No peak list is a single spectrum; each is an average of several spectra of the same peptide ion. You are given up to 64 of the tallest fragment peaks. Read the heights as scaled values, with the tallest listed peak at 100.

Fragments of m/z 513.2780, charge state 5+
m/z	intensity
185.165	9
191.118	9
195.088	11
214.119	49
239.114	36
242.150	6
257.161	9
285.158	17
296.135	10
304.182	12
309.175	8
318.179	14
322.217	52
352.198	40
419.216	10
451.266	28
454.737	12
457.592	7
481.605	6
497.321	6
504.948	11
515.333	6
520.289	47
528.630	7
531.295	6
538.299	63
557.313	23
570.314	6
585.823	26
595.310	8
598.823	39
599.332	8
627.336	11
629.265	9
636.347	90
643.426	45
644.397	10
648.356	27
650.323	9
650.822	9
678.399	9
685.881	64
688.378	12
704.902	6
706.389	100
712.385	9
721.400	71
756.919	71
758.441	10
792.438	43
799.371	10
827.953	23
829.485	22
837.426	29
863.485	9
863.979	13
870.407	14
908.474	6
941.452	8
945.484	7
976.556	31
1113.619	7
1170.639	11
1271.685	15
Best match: THLVSPAMAAAAAVTGHFADIRNIK
Confidence: 99%
PTMs: none; Theoretical neutral mass: 2561.3537 Da; Cleavages seen: 18 of 24; Taxon: Escherichia coli; Order not fixed by the main ion series: T1-H2, A19-D20, I21-K25
Marked peaks: 195.088 is internal GH; 214.119 is internal AAA; 239.114 is b2; 242.150 is internal AAV; 257.161 is y4-NH3++; 285.158 is internal AAAA; 296.135 is internal TGH; 309.175 is b6-H2O++; 318.179 is b6++; 322.217 is y5++; 352.198 is b3; 419.216 is b8++; 451.266 is b4; 454.737 is b9++; 457.592 is y12+++; 497.321 is internal IRNI; 504.948 is y14+++; 520.289 is b5-H2O; 528.630 is y15+++; 538.299 is b5; 557.313 is y9++; 585.823 is y10++; 627.336 is y11-H2O++; 636.347 is y11++; 643.426 is y5; 678.399 is a7; 685.881 is y12++; 688.378 is b7-H2O; 706.389 is b7; 721.400 is y13++; 756.919 is y14++; 792.438 is y15++; 827.953 is y16++; 829.485 is y7; 837.426 is b8; 908.474 is b9; 976.556 is y8; 1113.619 is y9; 1170.639 is y10; 1271.685 is y11

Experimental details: Taxon: Escherichia coli. Note that fragmentation was by HCD.